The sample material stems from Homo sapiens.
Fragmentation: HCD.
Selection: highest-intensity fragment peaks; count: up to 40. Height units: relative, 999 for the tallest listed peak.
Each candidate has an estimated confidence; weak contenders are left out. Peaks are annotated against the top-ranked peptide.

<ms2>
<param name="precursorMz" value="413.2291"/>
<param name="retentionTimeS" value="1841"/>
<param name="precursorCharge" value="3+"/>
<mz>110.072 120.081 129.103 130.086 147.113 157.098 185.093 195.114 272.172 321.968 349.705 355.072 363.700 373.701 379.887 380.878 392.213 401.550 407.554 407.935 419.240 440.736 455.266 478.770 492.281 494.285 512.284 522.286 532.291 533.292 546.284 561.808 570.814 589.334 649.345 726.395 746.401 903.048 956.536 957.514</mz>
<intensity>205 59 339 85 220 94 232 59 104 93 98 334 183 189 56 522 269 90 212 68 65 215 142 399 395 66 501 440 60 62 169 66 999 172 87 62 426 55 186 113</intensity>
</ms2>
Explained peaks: y1 +K at 147.113; y4 +PPN at 455.266; y5 +G at 512.284; y6 +H at 649.345; y7 +P at 746.401; y7^2+ at 373.701; y9 +PL at 956.536; y9^2+ at 478.770; y10^2+ +S at 522.286; y11^2+ +P at 570.814; y11^3+ at 380.878; b2 +PP at 195.114; b5 +SPL at 492.281; b6 +P at 589.334; b7 +H at 726.395; b7^2+ at 363.700; b8^2+ +G at 392.213; b9^2+ +P at 440.736; b11^2+ +PN at 546.284; y1-H2O at 129.103; y1-NH3 at 130.086; y11-H2O^2+ at 561.808; precursor-NH3^3+ at 407.554; internal-PS-CO at 157.098; internal-PS at 185.093; imm. H at 110.072
Best candidate: PPSPLPHGPPNK - 99%
Modified residues: none | Chemical formula: C57H88N16O15 | Calculated mass: 1236.6615 Da | Precursor mass error: +3.2 ppm | Intensity explained: 84% | Protein match: Arf-GAP with SH3 domain, ANK repeat and PH domain-containing protein 1 (ASAP1, Q9ULH1) | Protein positions: 841-852 | Species: Homo sapiens | Residues the ladder does not order: P4-L5, P10-N11